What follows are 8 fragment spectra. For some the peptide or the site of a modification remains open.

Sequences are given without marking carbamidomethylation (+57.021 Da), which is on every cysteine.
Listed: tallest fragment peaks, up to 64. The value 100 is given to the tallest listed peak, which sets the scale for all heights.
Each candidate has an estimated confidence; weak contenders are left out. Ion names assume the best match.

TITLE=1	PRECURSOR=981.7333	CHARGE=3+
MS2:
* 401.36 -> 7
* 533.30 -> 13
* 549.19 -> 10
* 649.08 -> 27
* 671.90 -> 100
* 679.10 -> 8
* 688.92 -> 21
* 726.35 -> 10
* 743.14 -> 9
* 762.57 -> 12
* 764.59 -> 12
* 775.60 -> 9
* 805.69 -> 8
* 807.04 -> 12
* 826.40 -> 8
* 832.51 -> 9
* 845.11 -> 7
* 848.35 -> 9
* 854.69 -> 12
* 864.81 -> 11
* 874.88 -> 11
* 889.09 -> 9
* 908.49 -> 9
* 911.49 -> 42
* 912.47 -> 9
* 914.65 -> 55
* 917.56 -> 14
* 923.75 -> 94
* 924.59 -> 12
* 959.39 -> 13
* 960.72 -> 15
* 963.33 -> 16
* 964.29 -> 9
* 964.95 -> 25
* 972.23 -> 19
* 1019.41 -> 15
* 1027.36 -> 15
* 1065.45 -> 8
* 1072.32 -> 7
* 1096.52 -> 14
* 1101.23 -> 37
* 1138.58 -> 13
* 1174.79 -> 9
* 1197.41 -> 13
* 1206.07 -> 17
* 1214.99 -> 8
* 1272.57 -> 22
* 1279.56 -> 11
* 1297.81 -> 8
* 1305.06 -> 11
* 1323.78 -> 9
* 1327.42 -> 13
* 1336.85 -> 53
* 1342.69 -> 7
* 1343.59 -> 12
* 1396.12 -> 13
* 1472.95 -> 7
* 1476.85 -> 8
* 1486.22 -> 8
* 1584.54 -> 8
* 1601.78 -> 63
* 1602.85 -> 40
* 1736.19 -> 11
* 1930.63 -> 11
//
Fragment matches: [(1027.36, "y8+"), (1342.69, "y11+ +PFA"), (671.90, "y11++"), (1101.23, "y19++"), (1206.07, "y21++ +PL"), (1279.56, "y22++ +M[Oxidation]"), (533.30, "b5+"), (1472.95, "b14+"), (1601.78, "b15+ +E"), (923.75, "b17++ +PF"), (959.39, "b18++ +A"), (1272.57, "b23++"), (1336.85, "b24++ +Q"), (726.35, "b7-NH3+"), (1584.54, "b15-NH3+"), (914.65, "b17-H2O++"), (1602.85, "b15+ M+1")]
Match: NLASM[Oxidation]PLPDDGDETEPFAS[Phospho]SEDEQPR
Probability: 45%
Also possible: NLASM[Oxidation]PLPDDGDETEPFASS[Phospho]EDEQPR - 45%
Localization is not certain.

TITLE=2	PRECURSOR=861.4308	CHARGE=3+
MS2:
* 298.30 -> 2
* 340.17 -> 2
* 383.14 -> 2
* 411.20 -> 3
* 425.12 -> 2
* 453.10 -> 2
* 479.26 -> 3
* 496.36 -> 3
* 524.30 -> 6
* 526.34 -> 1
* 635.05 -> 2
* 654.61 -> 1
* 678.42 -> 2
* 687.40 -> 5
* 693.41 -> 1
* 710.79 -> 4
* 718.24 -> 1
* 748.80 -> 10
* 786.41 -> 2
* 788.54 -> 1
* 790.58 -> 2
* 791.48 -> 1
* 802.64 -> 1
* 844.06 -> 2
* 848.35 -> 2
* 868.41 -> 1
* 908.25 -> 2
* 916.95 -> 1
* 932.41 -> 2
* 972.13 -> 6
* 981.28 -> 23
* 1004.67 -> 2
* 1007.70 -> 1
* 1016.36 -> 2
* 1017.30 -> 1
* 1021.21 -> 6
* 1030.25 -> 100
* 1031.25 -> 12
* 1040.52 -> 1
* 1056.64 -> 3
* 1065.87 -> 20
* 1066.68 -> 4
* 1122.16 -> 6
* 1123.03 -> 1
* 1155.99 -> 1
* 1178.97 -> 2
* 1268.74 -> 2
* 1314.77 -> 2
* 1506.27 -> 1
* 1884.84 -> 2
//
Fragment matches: [(635.05, "y12++"), (1030.25, "y20++"), (1065.87, "y21++ +A"), (710.79, "y21+++"), (1122.16, "y22++ +L"), (748.80, "y22+++"), (1178.97, "y23++ +L"), (786.41, "y23+++"), (524.30, "b5+"), (1314.77, "b13+"), (1021.21, "y20-H2O++"), (1056.64, "y21-H2O++"), (496.36, "a5+"), (981.28, "y19++ or y20-H3PO4++")]
Match: LLLLAPES[Phospho]PSAAAPAATAPHS[Phospho]PLAR
Probability: 50%
Also possible: LLLLAPES[Phospho]PSAAAPAAT[Phospho]APHSPLAR - 25%; LLLLAPESPS[Phospho]AAAPAATAPHS[Phospho]PLAR - 10%
Localization is not certain.

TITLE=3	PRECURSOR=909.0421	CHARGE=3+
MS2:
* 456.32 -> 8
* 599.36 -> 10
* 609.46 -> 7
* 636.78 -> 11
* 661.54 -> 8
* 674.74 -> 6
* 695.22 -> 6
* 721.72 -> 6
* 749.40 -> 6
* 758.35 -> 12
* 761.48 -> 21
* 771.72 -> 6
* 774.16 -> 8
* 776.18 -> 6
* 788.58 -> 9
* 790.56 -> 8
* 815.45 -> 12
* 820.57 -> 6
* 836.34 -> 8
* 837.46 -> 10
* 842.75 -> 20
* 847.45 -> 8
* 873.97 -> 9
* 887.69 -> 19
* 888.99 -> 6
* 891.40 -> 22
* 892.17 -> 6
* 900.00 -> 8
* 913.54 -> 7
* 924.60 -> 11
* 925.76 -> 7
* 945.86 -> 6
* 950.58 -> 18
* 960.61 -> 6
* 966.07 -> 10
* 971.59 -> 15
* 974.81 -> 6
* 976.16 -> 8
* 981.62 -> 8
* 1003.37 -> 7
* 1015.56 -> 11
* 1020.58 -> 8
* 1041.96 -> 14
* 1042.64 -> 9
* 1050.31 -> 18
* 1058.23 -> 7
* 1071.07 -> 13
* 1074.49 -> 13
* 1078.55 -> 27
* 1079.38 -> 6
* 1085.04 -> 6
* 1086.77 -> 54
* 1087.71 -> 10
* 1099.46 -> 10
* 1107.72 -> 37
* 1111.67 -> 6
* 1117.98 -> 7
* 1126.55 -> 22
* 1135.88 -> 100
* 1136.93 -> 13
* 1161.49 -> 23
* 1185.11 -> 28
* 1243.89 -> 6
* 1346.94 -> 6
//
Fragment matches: [(842.75, "y14++"), (900.00, "y15++ +D"), (1050.31, "y19++"), (1078.55, "y20++ +G"), (1135.88, "y22++ +GG"), (1185.11, "y23++ +V"), (456.32, "b5+"), (1042.64, "b13+"), (1099.46, "b14+ +G"), (1058.23, "y21-H3PO4++"), (1086.77, "y22-H3PO4++"), (1126.55, "y22-H2O++"), (599.36, "a8+ or y10-H3PO4++"), (790.56, "y23+++ or b18-H2O++")]
Match: GLGEVGGGGGGEDGSEDS[Phospho]DDDFFTLKK
Probability: 50%
Also possible: GLGEVGGGGGGEDGSEDSDDDFFT[Phospho]LKK - 20%; GLGEVGGGGGGEDGS[Phospho]EDSDDDFFTLKK - 15%
Localization is not certain.

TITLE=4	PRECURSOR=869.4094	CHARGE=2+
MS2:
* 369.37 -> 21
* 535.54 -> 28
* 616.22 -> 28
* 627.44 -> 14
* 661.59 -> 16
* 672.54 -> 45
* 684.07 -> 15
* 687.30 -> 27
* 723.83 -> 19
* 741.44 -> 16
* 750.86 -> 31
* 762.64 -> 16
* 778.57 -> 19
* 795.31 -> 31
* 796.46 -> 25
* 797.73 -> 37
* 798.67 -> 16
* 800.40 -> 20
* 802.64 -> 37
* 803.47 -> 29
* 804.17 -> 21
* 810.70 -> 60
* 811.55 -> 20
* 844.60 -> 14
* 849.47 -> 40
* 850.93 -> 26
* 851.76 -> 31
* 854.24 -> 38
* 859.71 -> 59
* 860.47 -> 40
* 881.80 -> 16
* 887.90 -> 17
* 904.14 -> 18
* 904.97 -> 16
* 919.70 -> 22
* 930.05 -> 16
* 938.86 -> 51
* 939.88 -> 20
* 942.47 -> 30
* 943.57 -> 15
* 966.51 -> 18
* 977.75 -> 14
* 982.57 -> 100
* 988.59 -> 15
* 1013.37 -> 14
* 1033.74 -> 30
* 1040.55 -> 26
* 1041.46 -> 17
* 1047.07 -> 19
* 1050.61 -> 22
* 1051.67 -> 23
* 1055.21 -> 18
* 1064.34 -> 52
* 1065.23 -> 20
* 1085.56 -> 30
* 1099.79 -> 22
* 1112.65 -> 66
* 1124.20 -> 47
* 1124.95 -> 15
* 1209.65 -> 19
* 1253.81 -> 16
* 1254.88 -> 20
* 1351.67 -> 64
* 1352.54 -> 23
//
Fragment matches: [(616.22, "y6+"), (687.30, "y7+ +A"), (800.40, "y8+ +L"), (942.47, "y10+ +AA"), (1112.65, "y12+ +AV"), (1351.67, "y15+ +PAA"), (797.73, "y19++"), (1051.67, "b14+"), (1209.65, "b16+ +AS"), (1085.56, "y13-H3PO4+"), (1253.81, "y15-H3PO4+"), (849.47, "b12-H2O+"), (1352.54, "y15+ M+1")]
Match: GSGGGAPAAAVAALASTGS[Phospho]GK
Probability: 40%
Also possible: GSGGGAPAAAVAALAST[Phospho]GSGK - 30%; GSGGGAPAAAVAALAS[Phospho]TGSGK - 25%
Localization is not certain.

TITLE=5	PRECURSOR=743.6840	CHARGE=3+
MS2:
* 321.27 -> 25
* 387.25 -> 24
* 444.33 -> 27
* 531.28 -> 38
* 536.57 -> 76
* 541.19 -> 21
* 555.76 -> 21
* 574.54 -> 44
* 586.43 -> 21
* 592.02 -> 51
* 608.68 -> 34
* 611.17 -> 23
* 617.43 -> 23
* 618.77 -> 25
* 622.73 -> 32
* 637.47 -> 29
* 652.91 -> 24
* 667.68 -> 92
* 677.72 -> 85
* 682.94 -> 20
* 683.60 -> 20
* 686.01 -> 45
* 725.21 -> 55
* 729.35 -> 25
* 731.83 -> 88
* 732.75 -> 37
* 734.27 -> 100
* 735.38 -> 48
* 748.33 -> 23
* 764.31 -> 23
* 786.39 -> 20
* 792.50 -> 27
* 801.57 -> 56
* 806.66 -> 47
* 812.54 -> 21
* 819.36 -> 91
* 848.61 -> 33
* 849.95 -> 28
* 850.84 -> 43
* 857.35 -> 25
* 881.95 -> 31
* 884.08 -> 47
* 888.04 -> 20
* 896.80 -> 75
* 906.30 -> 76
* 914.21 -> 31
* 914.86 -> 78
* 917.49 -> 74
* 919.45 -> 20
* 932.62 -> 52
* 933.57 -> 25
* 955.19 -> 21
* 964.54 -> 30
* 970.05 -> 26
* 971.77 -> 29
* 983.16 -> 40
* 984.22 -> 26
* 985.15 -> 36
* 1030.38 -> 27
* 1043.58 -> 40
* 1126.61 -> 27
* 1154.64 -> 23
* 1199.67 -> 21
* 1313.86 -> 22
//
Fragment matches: [(321.27, "y3+ +SSK"), (387.25, "y7++"), (917.49, "y9+ +SG"), (1030.38, "y10+ +L"), (849.95, "y16++"), (531.28, "b5+"), (857.35, "b8+ +KPT"), (536.57, "b10++ +TL"), (1199.67, "b11+ +Q"), (955.19, "b18++"), (819.36, "y9-H3PO4+"), (748.33, "b15-H2O++"), (848.61, "b17-H3PO4++"), (906.30, "b18-H3PO4++")]
Match: GSDRDKPTTLQLSGGS[Phospho]IDSSK
Probability: 55%
Also possible: GSDRDKPTTLQLSGGSIDSS[Phospho]K - 20%; GSDRDKPTTLQLSGGSIDS[Phospho]SK - 15%; GSDRDKPTTLQLS[Phospho]GGSIDSSK - 10%
Localization is not certain.

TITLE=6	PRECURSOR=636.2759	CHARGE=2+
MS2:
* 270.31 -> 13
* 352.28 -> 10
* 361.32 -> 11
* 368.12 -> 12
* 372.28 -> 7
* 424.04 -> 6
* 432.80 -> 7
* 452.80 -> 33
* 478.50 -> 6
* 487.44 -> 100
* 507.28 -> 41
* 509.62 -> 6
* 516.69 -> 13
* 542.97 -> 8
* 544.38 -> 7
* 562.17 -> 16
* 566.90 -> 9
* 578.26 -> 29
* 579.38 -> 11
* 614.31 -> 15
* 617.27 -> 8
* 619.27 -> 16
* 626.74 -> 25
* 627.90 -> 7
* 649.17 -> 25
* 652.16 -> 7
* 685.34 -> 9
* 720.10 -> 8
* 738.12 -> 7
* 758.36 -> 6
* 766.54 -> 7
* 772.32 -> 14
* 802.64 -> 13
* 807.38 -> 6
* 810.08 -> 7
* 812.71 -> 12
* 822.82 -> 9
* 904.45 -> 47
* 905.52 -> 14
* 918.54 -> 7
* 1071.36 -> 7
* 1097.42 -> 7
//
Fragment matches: [(507.28, "y4+"), (578.26, "y5+ +A"), (649.17, "y6+ +A"), (807.38, "y8+ +SA"), (904.45, "y9+ +P"), (452.80, "y9++"), (1071.36, "y10+ +S[Phospho]"), (368.12, "b3+ +SIS[Phospho]"), (1097.42, "b11+"), (487.44, "y10-H3PO4++"), (579.38, "y5+ M+1"), (905.52, "y9+ M+1")]
Match: SIS[Phospho]PSAAAANM[Oxidation]R
Probability: 90%
Also possible: S[Phospho]ISPSAAAANM[Oxidation]R - 5%
Localization is not certain.
Formula: C47H83N16O21PS

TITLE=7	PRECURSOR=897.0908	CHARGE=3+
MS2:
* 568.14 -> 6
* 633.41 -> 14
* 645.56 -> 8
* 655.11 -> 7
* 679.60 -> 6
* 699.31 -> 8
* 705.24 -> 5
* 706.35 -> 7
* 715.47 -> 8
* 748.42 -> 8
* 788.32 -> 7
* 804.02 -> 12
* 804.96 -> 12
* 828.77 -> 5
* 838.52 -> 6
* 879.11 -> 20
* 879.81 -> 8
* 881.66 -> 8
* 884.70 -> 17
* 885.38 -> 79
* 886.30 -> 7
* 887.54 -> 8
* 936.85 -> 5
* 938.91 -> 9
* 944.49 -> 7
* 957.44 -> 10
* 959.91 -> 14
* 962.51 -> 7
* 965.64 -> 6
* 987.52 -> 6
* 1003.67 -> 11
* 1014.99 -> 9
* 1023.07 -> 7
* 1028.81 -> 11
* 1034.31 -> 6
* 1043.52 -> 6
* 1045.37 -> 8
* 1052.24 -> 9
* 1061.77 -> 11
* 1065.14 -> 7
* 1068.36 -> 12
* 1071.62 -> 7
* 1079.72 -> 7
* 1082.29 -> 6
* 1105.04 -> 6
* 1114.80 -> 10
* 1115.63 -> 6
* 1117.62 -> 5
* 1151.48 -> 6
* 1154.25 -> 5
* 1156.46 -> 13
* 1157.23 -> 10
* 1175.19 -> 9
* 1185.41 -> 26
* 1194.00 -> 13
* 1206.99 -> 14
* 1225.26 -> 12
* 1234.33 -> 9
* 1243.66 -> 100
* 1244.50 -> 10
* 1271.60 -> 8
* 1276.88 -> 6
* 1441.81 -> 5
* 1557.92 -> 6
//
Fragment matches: [(633.41, "y7+"), (1276.88, "y14+"), (938.91, "y22++"), (1061.77, "y25++ +SSA"), (568.14, "b5+"), (655.11, "b6+ +S"), (957.44, "b10+"), (1271.60, "b14+"), (879.81, "b20++"), (1194.00, "b27++"), (1243.66, "b28++ +V"), (715.47, "b8-H3PO4+"), (944.49, "b22-H3PO4++"), (1114.80, "y12-H2O+ or b25++")]
Match: S[Phospho]ESALSSASGATAAAAGSSIDLAATTGVGK
Probability: 50%
Also possible: SES[Phospho]ALSSASGATAAAAGSSIDLAATTGVGK - 30%
Localization is not certain.

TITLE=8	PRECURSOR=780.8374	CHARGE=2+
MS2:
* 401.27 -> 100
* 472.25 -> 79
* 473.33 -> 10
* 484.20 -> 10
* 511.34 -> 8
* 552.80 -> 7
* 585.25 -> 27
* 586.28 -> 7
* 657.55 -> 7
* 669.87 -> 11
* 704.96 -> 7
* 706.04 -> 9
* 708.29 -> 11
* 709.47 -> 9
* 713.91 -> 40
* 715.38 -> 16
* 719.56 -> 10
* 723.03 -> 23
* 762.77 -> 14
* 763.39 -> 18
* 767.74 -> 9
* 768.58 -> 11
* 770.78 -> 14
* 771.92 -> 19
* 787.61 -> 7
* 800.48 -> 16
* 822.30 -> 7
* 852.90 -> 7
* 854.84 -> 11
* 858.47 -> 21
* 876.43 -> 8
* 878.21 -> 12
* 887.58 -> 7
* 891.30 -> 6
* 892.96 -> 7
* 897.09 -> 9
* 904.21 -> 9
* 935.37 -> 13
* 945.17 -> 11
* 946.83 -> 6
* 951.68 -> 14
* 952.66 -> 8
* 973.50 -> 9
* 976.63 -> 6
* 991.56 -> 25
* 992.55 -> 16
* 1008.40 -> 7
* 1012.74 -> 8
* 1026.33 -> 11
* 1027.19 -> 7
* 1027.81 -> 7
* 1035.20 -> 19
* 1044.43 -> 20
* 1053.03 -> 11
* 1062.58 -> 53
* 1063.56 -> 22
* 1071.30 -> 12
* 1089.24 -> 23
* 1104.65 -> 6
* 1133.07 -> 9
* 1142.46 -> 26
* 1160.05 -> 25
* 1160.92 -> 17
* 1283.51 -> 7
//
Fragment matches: [(401.27, "y3+ +PER"), (472.25, "y4+ +A"), (585.25, "y5+ +L"), (800.48, "y8+ +SGA"), (887.58, "y9+ +S"), (1089.24, "b12+"), (1104.65, "y11-NH3+"), (991.56, "b12-H3PO4+"), (1071.30, "b12-H2O+"), (1062.58, "b13-H3PO4+"), (1142.46, "b13-H2O+"), (771.92, "prec-H2O++"), (473.33, "y4+ M+1"), (586.28, "y5+ M+1"), (992.55, "b12-H3PO4+ M+1"), (1063.56, "b13-H3PO4+ M+1")]
Match: AGGSS[Phospho]FSSSGALAPER
Probability: 35%
Also possible: AGGS[Phospho]SFSSSGALAPER - 25%; AGGSSFS[Phospho]SSGALAPER - 25%; AGGSSFSS[Phospho]SGALAPER - 5%
Localization is not certain.

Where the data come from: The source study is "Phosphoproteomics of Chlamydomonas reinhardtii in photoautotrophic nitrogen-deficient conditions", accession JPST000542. For digestion, trypsin was used. Measurements were performed with LTQ Orbitrap as the instrument. Low-resolution MS/MS; allow 0.5 m/z on fragment masses.